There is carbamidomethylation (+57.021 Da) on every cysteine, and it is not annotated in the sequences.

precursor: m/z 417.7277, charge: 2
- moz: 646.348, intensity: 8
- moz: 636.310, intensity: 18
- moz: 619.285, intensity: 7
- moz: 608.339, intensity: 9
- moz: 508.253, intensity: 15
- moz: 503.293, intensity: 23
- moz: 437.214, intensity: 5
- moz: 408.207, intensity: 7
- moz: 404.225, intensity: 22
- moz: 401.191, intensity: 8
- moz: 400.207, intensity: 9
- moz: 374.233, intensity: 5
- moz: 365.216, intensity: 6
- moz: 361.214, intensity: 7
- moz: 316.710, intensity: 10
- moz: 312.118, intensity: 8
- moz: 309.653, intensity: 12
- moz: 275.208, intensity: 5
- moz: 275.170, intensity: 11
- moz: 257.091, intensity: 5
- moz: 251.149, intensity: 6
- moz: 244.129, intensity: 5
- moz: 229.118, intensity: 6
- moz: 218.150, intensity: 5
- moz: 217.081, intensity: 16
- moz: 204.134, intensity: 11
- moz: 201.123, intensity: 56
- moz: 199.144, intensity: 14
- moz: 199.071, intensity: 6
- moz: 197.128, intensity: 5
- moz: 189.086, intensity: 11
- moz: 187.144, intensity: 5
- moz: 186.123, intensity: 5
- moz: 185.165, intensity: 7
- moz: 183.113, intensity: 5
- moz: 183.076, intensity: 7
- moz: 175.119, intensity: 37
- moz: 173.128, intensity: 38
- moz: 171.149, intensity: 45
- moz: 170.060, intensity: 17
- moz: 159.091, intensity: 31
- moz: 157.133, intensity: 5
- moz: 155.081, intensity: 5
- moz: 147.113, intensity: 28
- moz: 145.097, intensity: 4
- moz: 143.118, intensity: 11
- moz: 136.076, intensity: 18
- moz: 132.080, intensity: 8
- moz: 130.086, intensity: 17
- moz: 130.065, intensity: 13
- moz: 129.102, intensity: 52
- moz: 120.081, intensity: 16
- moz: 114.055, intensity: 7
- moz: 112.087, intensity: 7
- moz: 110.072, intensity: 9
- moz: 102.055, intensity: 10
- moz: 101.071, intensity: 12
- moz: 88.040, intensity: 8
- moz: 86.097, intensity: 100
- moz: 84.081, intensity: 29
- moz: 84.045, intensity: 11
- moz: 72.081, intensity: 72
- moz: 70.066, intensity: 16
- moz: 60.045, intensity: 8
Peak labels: V immonium at 72.08, Q-NH3 immonium at 84.05, D immonium at 88.04, Q immonium at 101.07, R-NH3 immonium at 112.09, F immonium at 120.08, a2 at 171.15, y1 at 175.12, b2 at 199.14, y5-H2O 2+ at 309.65, y3 at 437.21, y4 at 508.25, y5-NH3 at 619.29, y5 at 636.31
Proposed sequence: VVQAFDR (confidence 90%)
Modified residues: none
Chemical formula: C37H59N11O11
Backbone bonds with an ion: 4 of 6

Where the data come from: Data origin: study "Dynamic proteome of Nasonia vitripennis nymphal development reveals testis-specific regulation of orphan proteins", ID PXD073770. The sample was taken from Nasonia vitripennis. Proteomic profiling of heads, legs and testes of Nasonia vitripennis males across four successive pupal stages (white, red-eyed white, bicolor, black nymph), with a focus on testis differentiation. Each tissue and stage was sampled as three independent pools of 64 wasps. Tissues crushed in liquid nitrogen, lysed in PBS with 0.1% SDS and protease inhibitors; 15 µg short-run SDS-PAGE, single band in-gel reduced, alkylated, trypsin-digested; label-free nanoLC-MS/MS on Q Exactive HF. Cleaved with trypsin. Measured on Q Exactive HF.